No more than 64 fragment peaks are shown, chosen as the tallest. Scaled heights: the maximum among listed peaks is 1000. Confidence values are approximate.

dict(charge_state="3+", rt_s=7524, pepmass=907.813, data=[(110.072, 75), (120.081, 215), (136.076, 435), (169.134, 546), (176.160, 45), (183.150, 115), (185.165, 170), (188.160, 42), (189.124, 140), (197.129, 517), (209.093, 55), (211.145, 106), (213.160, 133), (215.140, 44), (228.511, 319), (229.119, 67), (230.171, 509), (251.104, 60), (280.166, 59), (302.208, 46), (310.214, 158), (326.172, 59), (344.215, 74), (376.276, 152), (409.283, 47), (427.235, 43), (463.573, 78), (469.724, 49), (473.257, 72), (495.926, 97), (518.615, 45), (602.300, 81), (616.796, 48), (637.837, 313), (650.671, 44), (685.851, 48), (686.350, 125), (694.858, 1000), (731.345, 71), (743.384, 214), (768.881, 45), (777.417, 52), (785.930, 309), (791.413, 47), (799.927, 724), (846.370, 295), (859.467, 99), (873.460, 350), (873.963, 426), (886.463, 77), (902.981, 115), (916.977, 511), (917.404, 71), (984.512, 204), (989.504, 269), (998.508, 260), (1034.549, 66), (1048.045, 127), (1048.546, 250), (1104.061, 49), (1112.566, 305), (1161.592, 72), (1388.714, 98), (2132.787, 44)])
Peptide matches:
1. (tmt)-NEEEDAK(tmt)NPLFSYVEPVLVA (99%)
PTMs: a TMT 6/10/11-plex tag on the N-terminus and a TMT 6/10/11-plex tag on K7 | Elemental formula: C118[13C]8H195N25[15N]2O39 | Theoretical neutral mass: 2720.4315 Da | Share of listed intensity explained: 80% | Precursor neutral mass: 2720.417 Da
Marked peaks:
y2+	189.124
y3+	302.208
b1+	344.215
b2+	473.257
b3+	602.300
b4+	731.345
b5+	846.370
b6+	917.404
b7++	637.837
b8+	1388.714
b8++	694.858
b9++	743.384
b10++	799.927
b11++	873.460
b12++	916.977
b13++	998.508
b14++	1048.045
b15++	1112.566
b8-H2O++	685.851
b8-NH3++	686.350
b10-NH3++	791.413
b13-H2O++	989.504
b15-NH3++	1104.061
int(PV-CO)	169.134
int(PL-CO)	183.150
int(VL-CO)	185.165
int(PV)	197.129
int(PL)	211.145
int(VL)	213.160
int(VE)	229.119
int(SY)	251.104
int(PVL)	310.214
int(VEP)	326.172
int(PVLV)	409.283
imm(F)	120.081
imm(Y)	136.076
whole tag	230.171
b11++ M+1	873.963
b14++ M+1	1048.546

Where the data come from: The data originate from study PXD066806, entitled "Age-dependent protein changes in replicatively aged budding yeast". The origin of the sample is Saccharomyces cerevisiae. Conditions of this sample: strain: BY4743 (diploid); material: isolated nuclei. Digested with trypsin. The peptides were measured on Q Exactive.